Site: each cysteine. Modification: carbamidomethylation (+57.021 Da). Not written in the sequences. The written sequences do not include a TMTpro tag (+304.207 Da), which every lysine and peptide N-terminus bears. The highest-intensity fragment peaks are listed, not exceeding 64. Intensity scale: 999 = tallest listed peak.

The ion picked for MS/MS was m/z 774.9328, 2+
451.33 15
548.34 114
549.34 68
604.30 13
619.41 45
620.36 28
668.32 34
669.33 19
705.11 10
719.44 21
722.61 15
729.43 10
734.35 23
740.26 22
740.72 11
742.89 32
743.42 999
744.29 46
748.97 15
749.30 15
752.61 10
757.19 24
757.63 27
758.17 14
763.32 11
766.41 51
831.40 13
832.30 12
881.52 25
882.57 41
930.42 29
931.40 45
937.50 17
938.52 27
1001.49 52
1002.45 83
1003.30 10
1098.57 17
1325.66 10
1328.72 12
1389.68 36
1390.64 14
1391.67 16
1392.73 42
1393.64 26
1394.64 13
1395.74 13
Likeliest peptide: M(+15.99)TDYVAPK
P(correct): 99%
Monoisotopic mass: 1547.8515 Da
Matched intensity: 16%
Bonds covered: 5 of 7
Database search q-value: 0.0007
From protein: 2,3,4,5-tetrahydropyridine-2,6-dicarboxylate N-succinyltransferase (dapD, A0ABY3WSC8)
Location: 166-173
Species: Streptomyces formicae
Measured neutral mass: 1547.851 Da
Fragment matches: 451.33 y1 | 548.34 y2 | 619.41 y3 | 881.52 y5 | 668.32 b3 | 831.40 b4 | 930.42 b5 | 1001.49 b6 | 1098.57 b7 | 669.33 b3 13C

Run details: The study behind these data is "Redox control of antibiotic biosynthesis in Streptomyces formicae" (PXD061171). The sample under study is from Streptomyces formicae. Sample details: material: whole-cell biomass; medium: SFM agar; time: 5 days growth. Protease used: trypsin. Fragmentation was carried out by CID, with Orbitrap Eclipse as the instrument. Fragment tolerance: 0.5 m/z.